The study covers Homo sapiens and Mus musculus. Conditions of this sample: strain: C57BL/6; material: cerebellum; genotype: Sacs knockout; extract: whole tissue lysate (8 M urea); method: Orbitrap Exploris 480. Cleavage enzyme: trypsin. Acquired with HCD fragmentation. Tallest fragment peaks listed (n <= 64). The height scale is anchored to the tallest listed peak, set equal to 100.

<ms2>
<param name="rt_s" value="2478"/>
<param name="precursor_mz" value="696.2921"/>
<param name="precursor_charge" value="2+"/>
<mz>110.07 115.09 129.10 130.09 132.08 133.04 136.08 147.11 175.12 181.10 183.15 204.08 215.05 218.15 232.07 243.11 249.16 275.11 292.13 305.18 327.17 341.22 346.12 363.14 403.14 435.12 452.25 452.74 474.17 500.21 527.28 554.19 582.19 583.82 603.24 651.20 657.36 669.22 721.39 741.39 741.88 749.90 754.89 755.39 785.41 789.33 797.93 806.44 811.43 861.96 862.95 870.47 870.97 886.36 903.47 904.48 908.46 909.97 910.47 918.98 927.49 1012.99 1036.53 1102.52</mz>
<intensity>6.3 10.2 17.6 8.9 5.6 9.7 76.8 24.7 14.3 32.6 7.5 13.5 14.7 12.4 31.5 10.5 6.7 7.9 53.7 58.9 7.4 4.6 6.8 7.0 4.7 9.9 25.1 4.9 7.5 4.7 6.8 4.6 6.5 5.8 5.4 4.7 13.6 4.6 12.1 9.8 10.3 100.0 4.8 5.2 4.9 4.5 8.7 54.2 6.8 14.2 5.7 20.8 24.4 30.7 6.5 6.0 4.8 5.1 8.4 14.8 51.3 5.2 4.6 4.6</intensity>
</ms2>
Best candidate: YQVDPDAC(+47.98)FSAK
Posterior probability: 0.90
Mods: trioxidation on C8; Formula: C59H86N14O23S; Bond coverage: 7 of 11; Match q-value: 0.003; From protein: Non-selective voltage-gated ion channel VDAC1 (Vdac1, Q60932); Residues: 238-249; Precursor neutral mass: 1390.570 Da; Order not shown by the fragments: Y1-Q2, V3-D4, P5-A7
Annotated peaks: y1 (147.11) | y2 (218.15) | y3 (305.18) | y4 (452.25) | y5 (603.24) | y8 (886.36) | b2 (292.13) | b7 (789.33) | y1-H2O (129.10) | y1-NH3 (130.09) | internal-PDAC(+47.98) (435.12) | internal-PDAC(+47.98)FS (669.22) | Y immonium (136.08)